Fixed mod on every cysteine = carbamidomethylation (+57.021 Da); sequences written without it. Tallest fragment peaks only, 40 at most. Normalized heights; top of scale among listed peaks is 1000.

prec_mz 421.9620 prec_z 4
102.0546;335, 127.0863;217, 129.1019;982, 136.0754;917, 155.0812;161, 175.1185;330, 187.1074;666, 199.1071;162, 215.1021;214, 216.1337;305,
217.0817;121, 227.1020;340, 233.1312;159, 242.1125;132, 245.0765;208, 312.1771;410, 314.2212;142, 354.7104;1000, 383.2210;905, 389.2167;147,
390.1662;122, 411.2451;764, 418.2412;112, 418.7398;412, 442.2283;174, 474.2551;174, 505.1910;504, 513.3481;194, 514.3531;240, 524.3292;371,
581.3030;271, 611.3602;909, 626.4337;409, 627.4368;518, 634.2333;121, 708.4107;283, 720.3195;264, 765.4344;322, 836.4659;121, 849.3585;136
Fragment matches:
y1	175.12
y2	312.18
y3	411.25
y4	524.33
y5	611.36
y6	708.41
y6++	354.71
y7	765.43
y7++	383.22
y8	836.47
y8++	418.74
b2	216.13
b4	442.23
b6	720.32
b7	849.36
y9-H2O++	474.26
b2-NH3	199.11
internal-GP-CO	127.09
internal-GP	155.08
internal-DE-CO	217.08
internal-PE	227.10
internal-GPS	242.11
internal-DE	245.08
internal-PEY	390.17
internal-PEYD	505.19
internal-PEYDE	634.23
immonium E	102.05
immonium Y	136.08
Proposed peptides:
- SKPEYDEAGPSIVHR - 98%
Formula: C73H113N21O25
Precursor mass error: -1.6 ppm
Explained intensity: 72%
Bonds covered: 11 of 14
From protein: Actin, gamma-enteric smooth muscle (ACTG2, P63267)
Position in protein: 359-373
Taxon: Homo sapiens
Neutral mass: 1683.819 Da
Residues whose order the peaks leave open: S1-K2, P3-E4, Y5-D6

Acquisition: Species of origin: Homo sapiens. Peptides were fragmented with HCD.